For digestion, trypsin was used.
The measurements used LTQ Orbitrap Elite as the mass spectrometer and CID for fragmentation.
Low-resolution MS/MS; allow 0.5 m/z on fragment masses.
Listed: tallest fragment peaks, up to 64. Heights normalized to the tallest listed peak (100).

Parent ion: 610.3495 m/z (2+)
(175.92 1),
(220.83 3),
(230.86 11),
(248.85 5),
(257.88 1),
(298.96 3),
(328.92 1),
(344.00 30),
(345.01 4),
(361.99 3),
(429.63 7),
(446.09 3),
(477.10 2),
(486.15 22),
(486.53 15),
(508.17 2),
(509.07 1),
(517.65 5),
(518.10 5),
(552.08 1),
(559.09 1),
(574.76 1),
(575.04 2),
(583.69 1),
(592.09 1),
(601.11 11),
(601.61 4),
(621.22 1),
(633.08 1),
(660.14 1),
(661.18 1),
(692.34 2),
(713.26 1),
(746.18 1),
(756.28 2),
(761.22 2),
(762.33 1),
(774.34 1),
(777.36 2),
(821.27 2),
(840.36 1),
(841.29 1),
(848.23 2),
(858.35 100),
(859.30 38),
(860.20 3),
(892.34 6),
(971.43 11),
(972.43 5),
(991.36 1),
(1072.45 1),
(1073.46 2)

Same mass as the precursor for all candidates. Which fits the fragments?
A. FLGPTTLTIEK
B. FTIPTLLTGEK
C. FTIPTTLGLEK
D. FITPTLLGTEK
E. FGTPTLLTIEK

C: FTIPTTLGLEK.

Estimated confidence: secure
Peak annotations: 446.09: y4, 761.22: y7, 858.35: y8, 429.63: y8(2+), 971.43: y9, 486.15: y9(2+), 248.85: b2, 361.99: b3, 1073.46: b10, 230.86: b2-H2O, 344.00: b3-H2O, 220.83: a2, 601.11: precursor-H2O(2+), 762.33: y7 M+1, 859.30: y8 M+1, 972.43: y9 M+1